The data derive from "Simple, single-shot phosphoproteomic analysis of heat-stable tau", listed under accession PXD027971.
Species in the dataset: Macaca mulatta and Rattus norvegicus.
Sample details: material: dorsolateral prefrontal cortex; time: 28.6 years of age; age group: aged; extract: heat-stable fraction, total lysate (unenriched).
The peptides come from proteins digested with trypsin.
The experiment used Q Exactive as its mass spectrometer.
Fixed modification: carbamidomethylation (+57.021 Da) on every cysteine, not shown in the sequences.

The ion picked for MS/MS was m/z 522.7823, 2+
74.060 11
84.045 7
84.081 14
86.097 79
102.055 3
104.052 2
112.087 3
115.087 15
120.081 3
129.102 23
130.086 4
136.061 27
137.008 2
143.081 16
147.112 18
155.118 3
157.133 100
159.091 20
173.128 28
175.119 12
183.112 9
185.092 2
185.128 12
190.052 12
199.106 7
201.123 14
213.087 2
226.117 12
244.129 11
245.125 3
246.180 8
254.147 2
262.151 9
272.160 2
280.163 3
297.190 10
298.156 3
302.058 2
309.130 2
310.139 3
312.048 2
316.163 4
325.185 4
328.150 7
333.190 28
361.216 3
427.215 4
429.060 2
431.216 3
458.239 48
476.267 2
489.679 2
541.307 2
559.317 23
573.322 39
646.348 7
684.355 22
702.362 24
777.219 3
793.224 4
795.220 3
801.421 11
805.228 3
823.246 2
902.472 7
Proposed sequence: AATVEPTEVK - 0.99
Chemical formula: C45H77N11O17
Mass error: +0.2 ppm
Share of listed intensity explained: 35%
Backbone bonds with an ion: 7 of 9
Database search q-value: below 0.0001
Observed mass: 1043.550 Da
Fragment matches:
74.060	Imm-T
84.045	Imm-E-H2O
84.081	Imm-K-NH3
102.055	Imm-E
115.087	a2
129.102	y1-H2O
130.086	y1-NH3
143.081	b2
147.112	y1
226.117	b3-H2O
244.129	b3
246.180	y2
254.147	internal-ATV-H2O
272.160	internal-ATV
310.139	internal-EPT-H2O
325.185	b4-H2O
328.150	internal-EPT
427.215	internal-TVEP
476.267	y4
573.322	y5
684.355	y6-H2O
702.362	y6
801.421	y7
902.472	y8